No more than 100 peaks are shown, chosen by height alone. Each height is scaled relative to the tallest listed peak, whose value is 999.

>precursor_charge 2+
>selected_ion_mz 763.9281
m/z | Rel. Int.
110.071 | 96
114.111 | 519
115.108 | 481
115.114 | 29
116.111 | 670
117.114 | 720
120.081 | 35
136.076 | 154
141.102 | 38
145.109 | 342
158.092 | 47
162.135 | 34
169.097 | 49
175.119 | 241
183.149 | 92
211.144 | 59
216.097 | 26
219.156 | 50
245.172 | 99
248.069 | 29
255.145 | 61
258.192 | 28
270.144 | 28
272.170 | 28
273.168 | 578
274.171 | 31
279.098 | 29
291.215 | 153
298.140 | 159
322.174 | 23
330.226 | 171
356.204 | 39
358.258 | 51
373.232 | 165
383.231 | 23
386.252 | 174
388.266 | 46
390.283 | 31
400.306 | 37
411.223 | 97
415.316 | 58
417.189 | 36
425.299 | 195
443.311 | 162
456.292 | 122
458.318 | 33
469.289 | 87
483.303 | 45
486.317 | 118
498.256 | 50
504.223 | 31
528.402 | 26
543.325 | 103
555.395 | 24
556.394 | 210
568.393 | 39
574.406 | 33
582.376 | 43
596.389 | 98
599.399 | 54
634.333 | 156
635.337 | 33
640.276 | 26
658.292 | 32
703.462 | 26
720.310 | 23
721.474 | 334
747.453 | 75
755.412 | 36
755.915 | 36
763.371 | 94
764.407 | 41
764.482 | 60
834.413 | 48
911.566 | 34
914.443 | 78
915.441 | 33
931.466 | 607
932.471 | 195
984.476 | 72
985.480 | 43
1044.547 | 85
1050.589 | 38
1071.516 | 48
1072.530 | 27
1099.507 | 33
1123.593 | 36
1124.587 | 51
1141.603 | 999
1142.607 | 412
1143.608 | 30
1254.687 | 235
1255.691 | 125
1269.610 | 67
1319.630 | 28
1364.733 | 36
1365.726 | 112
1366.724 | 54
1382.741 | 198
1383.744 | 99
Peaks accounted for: 1141.603 y10, 117.114 reporter, 116.111 reporter, 931.466 y8, 273.168 b1, 114.111 reporter, 115.108 reporter, 1142.607 y10 isotope, 145.109 whole tag, 175.119 y1, 1254.687 y11, 932.471 y8 isotope, 386.252 b2, 298.140 internal-PAE, 634.333 y5, 1255.691 y11 isotope, 245.172 a1, 596.389 b4, 411.223 internal-IPAE, 183.149 internal-LP-CO, 1044.547 y9, 914.443 y8-NH3, 747.453 b6-NH3, 211.144 internal-LP, 358.258 a2, 1124.587 y10-H2O isotope, 498.256 internal-PAELS, 169.097 internal-PA, 834.413 y7, 158.092 y1-NH3, 483.303 b3, 568.393 a4, 141.102 internal-PA-CO, 417.189 y3-NH3, 1123.593 y10-H2O, 755.915 precursor-NH3 2+ isotope, 755.412 precursor-NH3 2+, 915.441 y8-NH3 isotope, 635.337 y5 isotope, 504.223 y4-NH3, 274.171 b1 isotope, 1143.608 y10 2nd isotope, 248.069 internal-SC(cam), 115.114 reporter
Peptide: (itraq4)-QLPIPAELSC(cam)VR
How sure: near certain
Modified residues: an iTRAQ 4-plex tag on the N-terminus and carbamidomethylation on C10 | Intensity explained: 67% | Backbone bonds with an ion: 7 of 11 | Taxon: Mus musculus | Neutral mass: 1525.842 Da

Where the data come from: Origin (species): Mus musculus. Experimental condition: material: sperm; itraq mix: Cmtm4 knockout and wild type. Protease used: trypsin. The instrument in this experiment was Q Exactive.